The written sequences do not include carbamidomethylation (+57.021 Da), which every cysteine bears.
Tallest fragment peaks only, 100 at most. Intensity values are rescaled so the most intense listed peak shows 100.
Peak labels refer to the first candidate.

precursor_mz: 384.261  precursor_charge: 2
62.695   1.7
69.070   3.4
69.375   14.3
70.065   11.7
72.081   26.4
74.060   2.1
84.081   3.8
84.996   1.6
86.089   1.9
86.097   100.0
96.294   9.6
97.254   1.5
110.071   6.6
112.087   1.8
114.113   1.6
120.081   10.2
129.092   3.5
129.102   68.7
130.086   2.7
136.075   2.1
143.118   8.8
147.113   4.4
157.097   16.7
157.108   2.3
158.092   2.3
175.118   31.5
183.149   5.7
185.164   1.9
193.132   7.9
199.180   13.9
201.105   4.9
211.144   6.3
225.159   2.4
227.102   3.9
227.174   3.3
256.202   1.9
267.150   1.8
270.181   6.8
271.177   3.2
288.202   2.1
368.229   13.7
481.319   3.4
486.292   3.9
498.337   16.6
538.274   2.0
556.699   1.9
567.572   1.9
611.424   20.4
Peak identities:
- imm P, 70.065
- imm V, 72.081
- imm L/I, 86.097
- imm R-17, 112.087
- a2, 129.102
- b2, 157.097
- y1-18, 157.108
- y1-17, 158.092
- y1, 175.118
- int(LP-28), 183.149
- int(IL-28), 199.180
- int(LP), 211.144
- int(IL), 227.174
- b3, 270.181
- y2-17, 271.177
- y2, 288.202
- y3-17, 368.229
- y4, 498.337
- y5, 611.424
Peptide: GVILPLR [fairly confident]
Elemental formula: C36H66N10O8
Calculated mass: 766.5065 Da
Share of listed intensity explained: 75%
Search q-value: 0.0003
Protein match: Ferrochelatase (hemH, Q8XD39)
Protein positions: 51-57
Neutral mass: 766.507 Da

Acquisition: Organism of origin: Escherichia coli. Proteolysis was carried out with trypsin. Acquisition details: instrument Q Exactive, fragmentation HCD.